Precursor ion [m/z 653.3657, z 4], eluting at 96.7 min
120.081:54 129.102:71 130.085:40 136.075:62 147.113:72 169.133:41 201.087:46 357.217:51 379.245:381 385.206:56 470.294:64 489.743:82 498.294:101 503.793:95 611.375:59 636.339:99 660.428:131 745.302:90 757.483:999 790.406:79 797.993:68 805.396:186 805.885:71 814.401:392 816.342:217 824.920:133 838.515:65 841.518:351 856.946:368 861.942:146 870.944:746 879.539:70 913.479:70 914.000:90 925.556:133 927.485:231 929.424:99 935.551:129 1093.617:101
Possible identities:
1. KAEEGDDALSALRPSSLLPSSLLLK: 90%
PTMs: none; Chemical formula: C114H196N30O39; Calculated monoisotopic mass: 2609.4276 Da; Error: +2.3 ppm; Explained intensity: 71%; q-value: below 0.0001; Source protein: START-2 domain protein (TGME49_252430, S8FAR3); Location: 327-351; Residues the ladder does not order: K1-D7, A11-S16, S20-L24
Annotation: 757.483: y(7) | 870.944: b(17)++ | 814.401: b(16)++ | 379.245: y(7)++ | 841.518: y(16)++ | 927.485: b(18)++ | 816.342: b(8) | 805.396: b(16)-H2O++ | 861.942: b(17)-H2O++ | 660.428: y(6) | 498.294: internal PSSLL | 929.424: b(9) | 745.302: b(7) | 147.113: y(1) | 805.885: b(16)-NH3++ | 129.102: y(1)-H2O | 797.993: y(15)++ | 611.375: internal PSSLLL | 201.087: internal AE | 130.085: y(1)-NH3

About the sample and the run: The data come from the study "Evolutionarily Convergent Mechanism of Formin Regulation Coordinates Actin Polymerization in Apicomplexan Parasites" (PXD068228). The analysed material came from Toxoplasma gondii ME49. Conditions of this sample: strain: ME49; extract: in-gel tryptic digest. Enzyme used for proteolysis: trypsin. Spectra were acquired on Orbitrap Eclipse.